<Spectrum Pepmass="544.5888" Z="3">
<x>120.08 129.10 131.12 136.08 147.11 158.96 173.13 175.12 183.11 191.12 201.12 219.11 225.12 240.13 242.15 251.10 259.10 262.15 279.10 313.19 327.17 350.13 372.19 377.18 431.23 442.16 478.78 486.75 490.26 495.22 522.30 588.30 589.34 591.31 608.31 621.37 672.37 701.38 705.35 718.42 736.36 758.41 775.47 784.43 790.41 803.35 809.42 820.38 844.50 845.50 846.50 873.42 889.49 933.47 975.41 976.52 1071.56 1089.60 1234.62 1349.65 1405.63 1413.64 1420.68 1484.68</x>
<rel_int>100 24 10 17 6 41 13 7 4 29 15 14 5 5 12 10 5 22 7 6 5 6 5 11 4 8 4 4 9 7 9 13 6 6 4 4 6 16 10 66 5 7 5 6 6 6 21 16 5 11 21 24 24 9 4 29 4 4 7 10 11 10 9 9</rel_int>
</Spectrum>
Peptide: FADYYVHQLSGGM[Oxidation]K, 99%
PTMs: oxidation on M13 | Elemental formula: C74H106N18O22S | Theoretical neutral mass: 1630.7450 Da | Precursor mass error: -0.2 ppm | Intensity explained: 40% | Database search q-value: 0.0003 | Species: Candidatus Nitrosocaldus | Residues whose order the peaks leave open: D3-Y5, S10-M13
Marked peaks:
  147.11 y1+
  495.22 y5+
  608.31 y6+
  736.36 y7+
  873.42 y8+
  486.75 y9++
  1413.64 y12+
  1484.68 y13+
  219.11 b2+
  129.10 y1-H2O+
  431.23 y5-CH4SO+
  672.37 y7-CH4SO+
  809.42 y8-CH4SO+
  1071.56 y10-CH4SO+
  1234.62 y11-CH4SO+
  1349.65 y12-CH4SO+
  1420.68 y13-CH4SO+
  191.12 a2+
  350.13 internal ADY
  442.16 internal DYY
  120.08 imm(F)
  136.08 imm(Y)

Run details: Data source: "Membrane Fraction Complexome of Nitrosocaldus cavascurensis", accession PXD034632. Sample source (organism): Candidatus Nitrosocaldus cavascurensis. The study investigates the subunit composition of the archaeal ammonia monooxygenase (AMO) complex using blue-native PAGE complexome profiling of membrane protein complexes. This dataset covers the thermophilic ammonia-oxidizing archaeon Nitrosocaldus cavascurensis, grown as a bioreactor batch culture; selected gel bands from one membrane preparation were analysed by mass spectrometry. Sample details: material: cell membrane fraction; medium: freshwater medium with 1 mM ammonium chloride and 1 mM pyruvate; setting: bioreactor batch culture at 68 °C, pH 7.0; extract: n-dodecyl-beta-D-maltoside solubilized membrane proteins, blue-native PAGE gel bands. Proteins were cut into peptides with trypsin. MS used: Q Exactive HF. Fragment peaks have been charge-reduced to 1+ wherever their charge could be determined.